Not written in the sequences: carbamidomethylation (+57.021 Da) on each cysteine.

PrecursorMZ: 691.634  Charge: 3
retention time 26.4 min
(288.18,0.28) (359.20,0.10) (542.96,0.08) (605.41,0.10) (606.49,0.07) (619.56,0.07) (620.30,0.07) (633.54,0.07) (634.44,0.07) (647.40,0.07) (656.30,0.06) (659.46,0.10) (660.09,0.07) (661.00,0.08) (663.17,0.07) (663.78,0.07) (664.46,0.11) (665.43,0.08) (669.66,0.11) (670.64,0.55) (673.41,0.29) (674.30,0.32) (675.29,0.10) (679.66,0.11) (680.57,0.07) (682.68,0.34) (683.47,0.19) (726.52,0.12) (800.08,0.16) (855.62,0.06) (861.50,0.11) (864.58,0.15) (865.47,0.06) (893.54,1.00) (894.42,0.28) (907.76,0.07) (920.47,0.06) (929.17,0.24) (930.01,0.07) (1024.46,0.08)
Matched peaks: 288.18 [y2], 605.41 [y9++], 620.30 [y5-NH3], 661.00 [y10-H2O++], 669.66 [y10++], 726.52 [y11++], 800.08 [y12++], 864.58 [y13++], 893.54 [b14++], 929.17 [y14++]
Candidate: SEEEFIEHCQM[+15.9949]HPDLR
How sure: uncertain, 45%
Alternatives: SEEEFLEHCQM[+15.9949]HPDLR (uncertain, 45%)
Mass alone cannot separate the I and L versions.

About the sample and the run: Recorded for this sample: run type: standard; material: synthetic tryptic peptide pool. The instrument in this experiment was Orbitrap Fusion ETD; ions were fragmented by CID. Low-resolution MS/MS; allow 0.5 m/z on fragment masses. Sample: chemically synthesised peptides.